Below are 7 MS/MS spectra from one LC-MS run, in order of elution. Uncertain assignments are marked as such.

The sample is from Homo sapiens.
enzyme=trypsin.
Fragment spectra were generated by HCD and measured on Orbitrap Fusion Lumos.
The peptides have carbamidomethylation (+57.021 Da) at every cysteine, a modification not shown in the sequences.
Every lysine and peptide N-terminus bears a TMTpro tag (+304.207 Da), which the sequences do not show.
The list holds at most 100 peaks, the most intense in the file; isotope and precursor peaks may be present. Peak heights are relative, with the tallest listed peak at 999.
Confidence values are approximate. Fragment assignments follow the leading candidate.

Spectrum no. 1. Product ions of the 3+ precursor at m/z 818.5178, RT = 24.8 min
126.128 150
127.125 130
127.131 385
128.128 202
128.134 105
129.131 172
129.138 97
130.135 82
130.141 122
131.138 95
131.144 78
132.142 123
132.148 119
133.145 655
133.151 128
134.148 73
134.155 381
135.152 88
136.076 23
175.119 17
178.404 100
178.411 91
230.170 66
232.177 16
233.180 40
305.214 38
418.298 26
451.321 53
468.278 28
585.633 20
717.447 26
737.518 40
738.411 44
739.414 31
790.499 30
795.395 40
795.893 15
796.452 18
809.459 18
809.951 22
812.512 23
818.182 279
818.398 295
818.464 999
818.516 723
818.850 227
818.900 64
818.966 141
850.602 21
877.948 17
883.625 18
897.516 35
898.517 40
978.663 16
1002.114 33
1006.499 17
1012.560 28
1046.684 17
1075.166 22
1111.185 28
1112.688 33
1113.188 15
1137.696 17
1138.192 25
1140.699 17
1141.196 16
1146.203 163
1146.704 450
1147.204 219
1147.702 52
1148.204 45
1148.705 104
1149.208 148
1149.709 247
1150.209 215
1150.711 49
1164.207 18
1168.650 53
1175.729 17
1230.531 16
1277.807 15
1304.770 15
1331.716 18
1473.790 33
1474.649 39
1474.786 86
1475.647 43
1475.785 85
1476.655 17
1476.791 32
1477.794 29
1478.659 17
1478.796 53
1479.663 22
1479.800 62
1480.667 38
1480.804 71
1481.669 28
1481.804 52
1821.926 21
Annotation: 451.321 (y1 +K); 883.625 (y2 +K); 1046.684 (y3 +Y); 1175.729 (y4 +E); 1304.770 (y5 +E); 737.518 (b1 +K); 850.602 (b2 +I); 978.663 (b3 +Q); 1277.807 (b6 +GIE); 812.512 (parent-NH3+++); 818.182 (parent+++); 136.076 (imm Y); 305.214 (cleaved tag); 126.128 (tag reporter); 127.125 (tag reporter); 127.131 (tag reporter); 128.128 (tag reporter); 128.134 (tag reporter); 129.131 (tag reporter); 129.138 (tag reporter); 130.135 (tag reporter); 130.141 (tag reporter); 131.138 (tag reporter); 131.144 (tag reporter); 132.142 (tag reporter); 132.148 (tag reporter); 133.145 (tag reporter); 133.151 (tag reporter); 134.148 (tag reporter); 134.155 (tag reporter); 135.152 (tag reporter); 818.516 (parent+++ 13C); 818.850 (parent+++ 13C2)
Putative peptide: KIQGIEEYKK as its M+1 isotope 0.90
Chemical formula: C88[13C]28H194N18[15N]8O29 | Monoisotopic mass: 2451.5207 Da | Observed mass: 2452.532 Da (M+1 peak)

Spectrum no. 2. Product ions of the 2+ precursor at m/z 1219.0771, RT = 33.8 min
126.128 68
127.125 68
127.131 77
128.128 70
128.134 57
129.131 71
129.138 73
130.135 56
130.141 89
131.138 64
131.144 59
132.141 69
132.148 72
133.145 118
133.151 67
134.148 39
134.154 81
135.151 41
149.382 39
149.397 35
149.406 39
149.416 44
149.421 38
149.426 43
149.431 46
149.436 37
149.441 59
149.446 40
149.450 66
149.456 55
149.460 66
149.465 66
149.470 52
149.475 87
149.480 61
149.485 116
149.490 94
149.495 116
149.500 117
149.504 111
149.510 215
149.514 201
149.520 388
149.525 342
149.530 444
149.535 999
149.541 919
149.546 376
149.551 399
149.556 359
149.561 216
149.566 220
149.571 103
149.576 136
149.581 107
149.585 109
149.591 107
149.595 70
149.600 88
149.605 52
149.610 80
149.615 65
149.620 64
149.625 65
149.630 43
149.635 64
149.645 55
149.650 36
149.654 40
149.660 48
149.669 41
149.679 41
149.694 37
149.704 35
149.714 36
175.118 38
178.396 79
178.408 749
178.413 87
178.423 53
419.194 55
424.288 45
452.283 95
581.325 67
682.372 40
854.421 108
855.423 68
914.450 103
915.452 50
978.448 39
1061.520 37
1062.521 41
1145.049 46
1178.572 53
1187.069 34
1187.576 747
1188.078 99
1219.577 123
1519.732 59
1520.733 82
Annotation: 175.118 (y1 +R); 978.448 (y8); 452.283 (b1 +F); 581.325 (b2 +E); 682.372 (b3 +T); 854.421 (b5 +GD); 914.450 (y8-CH4SO); 1061.520 (y9-CH4SO); 1519.732 (y15-CH4SO); 424.288 (a1); 1187.069 (parent-CH4SO++); 126.128 (tag reporter); 127.125 (tag reporter); 127.131 (tag reporter); 128.128 (tag reporter); 128.134 (tag reporter); 129.131 (tag reporter); 129.138 (tag reporter); 130.135 (tag reporter); 130.141 (tag reporter); 131.138 (tag reporter); 131.144 (tag reporter); 132.141 (tag reporter); 132.148 (tag reporter); 133.145 (tag reporter); 133.151 (tag reporter); 134.148 (tag reporter); 134.154 (tag reporter); 135.151 (tag reporter); 855.423 (b5 13C); 915.452 (y8-CH4SO 13C); 1062.521 (y9-CH4SO 13C); 1520.733 (y15-CH4SO 13C)
Putative peptide: FETGDAGASATFPM[Oxidation]QCSALR 0.85
Chemical formula: C97[13C]7H162N26[15N]2O35S2 | Monoisotopic mass: 2436.1374 Da | Observed mass: 2436.140 Da

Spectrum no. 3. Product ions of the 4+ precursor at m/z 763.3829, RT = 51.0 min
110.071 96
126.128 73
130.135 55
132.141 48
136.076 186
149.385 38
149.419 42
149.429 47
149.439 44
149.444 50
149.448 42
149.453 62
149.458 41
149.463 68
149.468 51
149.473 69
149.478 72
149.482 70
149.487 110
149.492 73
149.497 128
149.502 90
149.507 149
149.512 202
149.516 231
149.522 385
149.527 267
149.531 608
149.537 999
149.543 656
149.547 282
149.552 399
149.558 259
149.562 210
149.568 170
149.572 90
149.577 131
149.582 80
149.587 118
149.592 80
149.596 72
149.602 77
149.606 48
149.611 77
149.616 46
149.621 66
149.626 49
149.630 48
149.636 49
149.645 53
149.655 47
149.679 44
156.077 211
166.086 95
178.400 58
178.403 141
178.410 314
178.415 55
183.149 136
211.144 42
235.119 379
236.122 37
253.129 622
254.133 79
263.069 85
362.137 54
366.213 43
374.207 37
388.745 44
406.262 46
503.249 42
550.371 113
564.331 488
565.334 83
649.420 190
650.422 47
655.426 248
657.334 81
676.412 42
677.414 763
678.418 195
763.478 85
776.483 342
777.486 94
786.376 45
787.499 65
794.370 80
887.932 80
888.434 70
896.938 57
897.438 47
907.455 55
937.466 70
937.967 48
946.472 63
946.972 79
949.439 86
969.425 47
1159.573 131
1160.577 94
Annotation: 156.077 (y1 +H); 253.129 (y2 +P); 366.213 (y3 +L); 657.334 (y6 +GYA); 786.376 (y7 +E); 949.439 (y8 +Y); 1159.573 (y10 +PI); 406.262 (b1 +T); 564.331 (b3 +TG); 677.414 (b4 +I); 776.483 (b5 +V); 896.938 (b15++); 946.472 (b16++ +V); 235.119 (y2-H2O); 887.932 (b15-H2O++); 937.466 (b16-H2O++); 649.420 (a4); 362.137 (int VM[Oxidation]D); 374.207 (int PIY); 503.249 (int PIYE); 110.071 (imm H); 136.076 (imm Y); 126.128 (tag reporter); 130.135 (tag reporter); 132.141 (tag reporter); 236.122 (y2-H2O 13C); 254.133 (y2 13C); 565.334 (b3 13C); 650.422 (a4 13C); 678.418 (b4 13C); 777.486 (b5 13C); 888.434 (b15-H2O++ 13C); 897.438 (b15++ 13C); 937.967 (b16-H2O++ 13C); 946.972 (b16++ 13C); 1160.577 (y10 13C)
Putative peptide: TTGIVM[Oxidation]DSGDGVTHTVPIYEGYALPH 0.85
Chemical formula: C129[13C]7H209N31[15N]2O44S | Monoisotopic mass: 3049.5027 Da | Observed mass: 3049.502 Da

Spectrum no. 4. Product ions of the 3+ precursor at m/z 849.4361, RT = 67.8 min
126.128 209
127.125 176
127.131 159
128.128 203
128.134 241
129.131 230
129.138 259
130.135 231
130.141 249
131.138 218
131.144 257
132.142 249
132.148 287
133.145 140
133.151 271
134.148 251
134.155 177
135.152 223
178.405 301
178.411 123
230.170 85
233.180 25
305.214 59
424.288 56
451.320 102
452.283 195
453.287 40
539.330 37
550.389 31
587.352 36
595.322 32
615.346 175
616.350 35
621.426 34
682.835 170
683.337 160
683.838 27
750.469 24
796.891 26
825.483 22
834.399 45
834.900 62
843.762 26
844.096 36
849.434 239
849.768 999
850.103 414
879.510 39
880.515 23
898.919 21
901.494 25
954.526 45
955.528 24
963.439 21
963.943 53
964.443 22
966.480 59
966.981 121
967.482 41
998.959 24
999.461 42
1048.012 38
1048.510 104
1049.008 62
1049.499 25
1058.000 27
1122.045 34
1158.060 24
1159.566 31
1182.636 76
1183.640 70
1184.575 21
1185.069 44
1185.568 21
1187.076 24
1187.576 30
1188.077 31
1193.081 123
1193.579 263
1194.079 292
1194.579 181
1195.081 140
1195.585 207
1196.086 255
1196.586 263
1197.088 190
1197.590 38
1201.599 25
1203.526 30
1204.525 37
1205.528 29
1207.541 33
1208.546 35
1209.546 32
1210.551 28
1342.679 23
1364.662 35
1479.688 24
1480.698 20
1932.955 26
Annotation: 451.320 (y1 +K); 550.389 (y2 +V); 621.426 (y3 +A); 750.469 (y4 +E); 879.510 (y5 +E); 1201.599 (y8 +GQD[Cation:Na]); 1364.662 (y9 +Y); 682.835 (y9++); 1479.688 (y10 +D); 796.891 (y11++ +I); 966.480 (y14++ +PLE); 1048.012 (y15++ +Y); 452.283 (b1 +F); 615.346 (b2 +Y); 825.483 (b4 +PL); 954.526 (b5 +E); 1182.636 (b7 +ID); 1184.575 (y8-NH3); 424.288 (a1); 587.352 (a2); 843.762 (parent-NH3+++); 849.434 (parent+++); 305.214 (cleaved tag); 126.128 (tag reporter); 127.125 (tag reporter); 127.131 (tag reporter); 128.128 (tag reporter); 128.134 (tag reporter); 129.131 (tag reporter); 129.138 (tag reporter); 130.135 (tag reporter); 130.141 (tag reporter); 131.138 (tag reporter); 131.144 (tag reporter); 132.142 (tag reporter); 132.148 (tag reporter); 133.145 (tag reporter); 133.151 (tag reporter); 134.148 (tag reporter); 134.155 (tag reporter); 135.152 (tag reporter); 453.287 (b1 13C); 616.350 (b2 13C); 683.337 (y9++ 13C); 683.838 (y9++ 13C2); 844.096 (parent-NH3+++ 13C); 880.515 (y5 13C); 955.528 (b5 13C); 966.981 (y14++ 13C); 967.482 (y14++ 13C2); 1183.640 (b7 13C); 1185.568 (y8-NH3 13C); 1480.698 (y10 13C)
Putative peptide: FYPLEIDYGQDEEAVK with a sodium ion in place of a proton (+21.982 Da); the site is not settled 0.90
Observed mass: 2545.286 Da

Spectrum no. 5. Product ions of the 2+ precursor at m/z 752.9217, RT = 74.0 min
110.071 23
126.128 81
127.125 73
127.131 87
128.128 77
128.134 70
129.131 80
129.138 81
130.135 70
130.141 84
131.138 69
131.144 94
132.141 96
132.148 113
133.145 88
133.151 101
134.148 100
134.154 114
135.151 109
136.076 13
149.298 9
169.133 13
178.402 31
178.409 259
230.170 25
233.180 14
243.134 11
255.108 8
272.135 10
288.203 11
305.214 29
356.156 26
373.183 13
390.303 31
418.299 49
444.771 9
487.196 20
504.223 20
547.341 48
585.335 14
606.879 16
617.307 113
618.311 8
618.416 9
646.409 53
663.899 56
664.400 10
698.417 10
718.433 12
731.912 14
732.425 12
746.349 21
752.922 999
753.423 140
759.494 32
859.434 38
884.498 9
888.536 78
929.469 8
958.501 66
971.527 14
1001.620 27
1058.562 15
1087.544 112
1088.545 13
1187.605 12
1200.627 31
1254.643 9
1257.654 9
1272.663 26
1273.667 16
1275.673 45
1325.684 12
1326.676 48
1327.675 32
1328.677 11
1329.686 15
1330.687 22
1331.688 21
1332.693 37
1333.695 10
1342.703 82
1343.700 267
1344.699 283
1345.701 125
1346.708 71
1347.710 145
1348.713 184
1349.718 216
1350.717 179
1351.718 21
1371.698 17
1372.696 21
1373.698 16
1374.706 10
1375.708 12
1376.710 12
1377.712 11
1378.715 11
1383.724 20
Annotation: 272.135 (y2 +D[Dehydrated]R); 373.183 (y3 +T); 504.223 (y4 +M); 617.307 (y5 +I); 746.349 (y6 +E); 859.434 (y7 +I); 958.501 (y8 +V); 1087.544 (y9 +E); 418.299 (b1 +I); 547.341 (b2 +E); 646.409 (b3 +V); 759.494 (b4 +I); 888.536 (b5 +E); 1001.620 (b6 +I); 255.108 (y2-NH3); 356.156 (y3-NH3); 487.196 (y4-NH3); 390.303 (a1); 618.416 (a3); 752.922 (parent++); 305.214 (cleaved tag); 126.128 (tag reporter); 127.125 (tag reporter); 127.131 (tag reporter); 128.128 (tag reporter); 128.134 (tag reporter); 129.131 (tag reporter); 129.138 (tag reporter); 130.135 (tag reporter); 130.141 (tag reporter); 131.138 (tag reporter); 131.144 (tag reporter); 132.141 (tag reporter); 132.148 (tag reporter); 133.145 (tag reporter); 133.151 (tag reporter); 134.148 (tag reporter); 134.154 (tag reporter); 135.151 (tag reporter); 618.311 (y5 13C); 753.423 (parent++ 13C); 1088.545 (y9 13C)
Putative peptide: IEVIEIMTD[Dehydrated]R 0.80
Observed mass: 1503.829 Da

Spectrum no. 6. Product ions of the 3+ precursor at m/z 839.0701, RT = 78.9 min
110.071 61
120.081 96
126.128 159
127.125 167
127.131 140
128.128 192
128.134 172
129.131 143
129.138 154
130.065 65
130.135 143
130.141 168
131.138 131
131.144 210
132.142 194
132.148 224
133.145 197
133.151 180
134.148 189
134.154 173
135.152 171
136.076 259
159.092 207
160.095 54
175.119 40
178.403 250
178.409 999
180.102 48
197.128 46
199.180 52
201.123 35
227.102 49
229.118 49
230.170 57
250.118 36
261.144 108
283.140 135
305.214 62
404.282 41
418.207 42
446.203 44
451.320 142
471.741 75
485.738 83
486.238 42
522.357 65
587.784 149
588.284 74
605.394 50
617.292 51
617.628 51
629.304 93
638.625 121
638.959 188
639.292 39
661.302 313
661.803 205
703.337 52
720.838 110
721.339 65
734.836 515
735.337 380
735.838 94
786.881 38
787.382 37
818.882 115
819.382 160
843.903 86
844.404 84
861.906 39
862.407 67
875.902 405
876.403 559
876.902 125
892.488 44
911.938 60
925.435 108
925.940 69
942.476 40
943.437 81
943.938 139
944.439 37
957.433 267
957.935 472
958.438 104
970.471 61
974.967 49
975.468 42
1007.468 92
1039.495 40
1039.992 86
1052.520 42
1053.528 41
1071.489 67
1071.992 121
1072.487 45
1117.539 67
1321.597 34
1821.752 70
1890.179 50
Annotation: 261.144 (y2 +IE); 970.471 (b7); 485.738 (b7++); 1117.539 (b8 +F); 587.784 (b9++ +G); 1321.597 (b10 +M[Oxidation]); 661.302 (b10++); 734.836 (b11++ +F); 818.882 (b13++ +PA); 875.902 (b14++ +N); 957.433 (b15++ +Y); 1071.489 (b17++ +VE); 942.476 (a7); 283.140 (int PAN); 446.203 (int PANY); 110.071 (imm H); 120.081 (imm F); 136.076 (imm Y); 305.214 (cleaved tag); 126.128 (tag reporter); 127.125 (tag reporter); 127.131 (tag reporter); 128.128 (tag reporter); 128.134 (tag reporter); 129.131 (tag reporter); 129.138 (tag reporter); 130.135 (tag reporter); 130.141 (tag reporter); 131.138 (tag reporter); 131.144 (tag reporter); 132.142 (tag reporter); 132.148 (tag reporter); 133.145 (tag reporter); 133.151 (tag reporter); 134.148 (tag reporter); 134.154 (tag reporter); 135.152 (tag reporter); 486.238 (b7++ 13C); 588.284 (b9++ 13C); 661.803 (b10++ 13C); 735.337 (b11++ 13C); 735.838 (b11++ 13C2); 819.382 (b13++ 13C); 876.403 (b14++ 13C); 876.902 (b14++ 13C2); 957.935 (b15++ 13C); 958.438 (b15++ 13C2); 1071.992 (b17++ 13C); 1072.487 (b17++ 13C2)
Putative peptide: GYGPD[Dehydrated]GHFGM[Oxidation]FPANYVELIE 0.85
Chemical formula: C111[13C]7H164N24[15N]2O33S | Monoisotopic mass: 2514.1850 Da | Observed mass: 2514.188 Da

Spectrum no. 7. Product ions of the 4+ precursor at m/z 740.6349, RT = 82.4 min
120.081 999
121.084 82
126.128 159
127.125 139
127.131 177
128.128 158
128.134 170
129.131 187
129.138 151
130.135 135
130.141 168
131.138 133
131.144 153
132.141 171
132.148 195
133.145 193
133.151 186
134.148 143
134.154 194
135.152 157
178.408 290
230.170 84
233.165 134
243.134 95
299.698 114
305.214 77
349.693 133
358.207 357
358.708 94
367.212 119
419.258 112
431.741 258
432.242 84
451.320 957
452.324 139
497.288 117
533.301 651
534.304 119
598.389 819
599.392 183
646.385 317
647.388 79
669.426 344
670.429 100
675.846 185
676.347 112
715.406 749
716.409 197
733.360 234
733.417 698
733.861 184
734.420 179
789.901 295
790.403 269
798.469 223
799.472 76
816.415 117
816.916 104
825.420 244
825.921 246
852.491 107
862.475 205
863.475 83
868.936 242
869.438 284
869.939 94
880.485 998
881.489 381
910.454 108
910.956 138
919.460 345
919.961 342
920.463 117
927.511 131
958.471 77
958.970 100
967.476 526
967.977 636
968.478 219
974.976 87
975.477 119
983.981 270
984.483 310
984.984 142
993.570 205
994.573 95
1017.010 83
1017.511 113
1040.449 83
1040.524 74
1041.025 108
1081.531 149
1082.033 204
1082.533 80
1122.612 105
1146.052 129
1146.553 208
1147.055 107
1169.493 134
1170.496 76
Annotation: 451.320 (y1 +K); 598.389 (y2 +F); 299.698 (y2++); 669.426 (y3 +A); 798.469 (y4 +E); 927.511 (y5 +E); 733.360 (y10++); 789.901 (y11++ +L); 825.420 (y12++ +A); 868.936 (y13++ +S); 919.460 (y14++ +T); 983.981 (y15++ +E); 1040.524 (y16++ +I); 419.258 (b1 +N); 533.301 (b2 +N); 646.385 (b3 +L); 733.417 (b4 +S); 880.485 (b5 +F); 993.570 (b6 +I); 1122.612 (b7 +E); 816.415 (y12-H2O++); 910.454 (y14-H2O++); 974.976 (y15-H2O++); 975.477 (y15-NH3++); 715.406 (b4-H2O); 862.475 (b5-H2O); 852.491 (a5); 243.134 (int IE); 120.081 (imm F); 305.214 (cleaved tag); 126.128 (tag reporter); 127.125 (tag reporter); 127.131 (tag reporter); 128.128 (tag reporter); 128.134 (tag reporter); 129.131 (tag reporter); 129.138 (tag reporter); 130.135 (tag reporter); 130.141 (tag reporter); 131.138 (tag reporter); 131.144 (tag reporter); 132.141 (tag reporter); 132.148 (tag reporter); 133.145 (tag reporter); 133.151 (tag reporter); 134.148 (tag reporter); 134.154 (tag reporter); 135.152 (tag reporter); 121.084 (imm F 13C); 452.324 (y1 13C); 534.304 (b2 13C); 599.392 (y2 13C); 647.388 (b3 13C); 670.429 (y3 13C); 716.409 (b4-H2O 13C); 733.861 (y10++ 13C); 734.420 (b4 13C); 790.403 (y11++ 13C); 799.472 (y4 13C); 816.916 (y12-H2O++ 13C); 825.921 (y12++ 13C); 863.475 (b5-H2O 13C); 869.438 (y13++ 13C); 869.939 (y13++ 13C2); 881.489 (b5 13C); 910.956 (y14-H2O++ 13C); 919.961 (y14++ 13C); 920.463 (y14++ 13C2); 984.483 (y15++ 13C); 984.984 (y15++ 13C2); 994.573 (b6 13C); 1041.025 (y16++ 13C)
Putative peptide: NNLSFIETSALDSTNVEEAFK + a sodium ion in place of a proton (+21.982 Da) (site open) 0.90
Observed mass: 2958.510 Da